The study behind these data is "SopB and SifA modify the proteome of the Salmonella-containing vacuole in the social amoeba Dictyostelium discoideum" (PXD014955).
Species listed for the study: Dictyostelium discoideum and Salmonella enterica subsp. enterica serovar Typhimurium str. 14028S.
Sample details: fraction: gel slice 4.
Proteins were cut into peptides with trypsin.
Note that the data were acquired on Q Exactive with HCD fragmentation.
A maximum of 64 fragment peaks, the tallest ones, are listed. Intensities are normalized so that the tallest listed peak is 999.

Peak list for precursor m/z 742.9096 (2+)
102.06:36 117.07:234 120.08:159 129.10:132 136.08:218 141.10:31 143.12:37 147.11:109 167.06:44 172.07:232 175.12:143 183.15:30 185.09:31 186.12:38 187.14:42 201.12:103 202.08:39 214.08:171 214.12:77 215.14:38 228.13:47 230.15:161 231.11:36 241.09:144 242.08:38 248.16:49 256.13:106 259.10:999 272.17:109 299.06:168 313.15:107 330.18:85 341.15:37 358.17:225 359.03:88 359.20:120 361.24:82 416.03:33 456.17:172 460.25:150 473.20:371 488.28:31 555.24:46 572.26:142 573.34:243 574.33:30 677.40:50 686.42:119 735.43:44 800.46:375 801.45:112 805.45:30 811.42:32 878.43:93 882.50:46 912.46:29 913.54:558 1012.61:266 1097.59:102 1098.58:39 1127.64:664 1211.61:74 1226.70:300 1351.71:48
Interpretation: [Carbamidomethyl]-SNVDVINIITSPR
Confidence: 0.65
Close rivals: another sequence or form (prob. 0.35)
Observed mass: 1483.805 Da
Ions assigned: 175.12 = y1, 272.17 = y2, 359.20 = y3, 460.25 = y4, 573.34 = y5, 686.42 = y6, 800.46 = y7, 913.54 = y8, 1012.61 = y9, 1127.64 = y10, 1226.70 = y11, 259.10 = b2, 358.17 = b3, 473.20 = b4, 572.26 = b5, 241.09 = b2-H2O, 242.08 = b2-NH3, 341.15 = b3-NH3, 456.17 = b4-NH3, 555.24 = b5-NH3, 117.07 = a1, 231.11 = a2, 330.18 = a3, 185.09 = int. SP, 186.12 = int. NV-CO, 187.14 = int. IT-CO, 214.12 = int. NV, 215.14 = int. IT, 228.13 = int. IN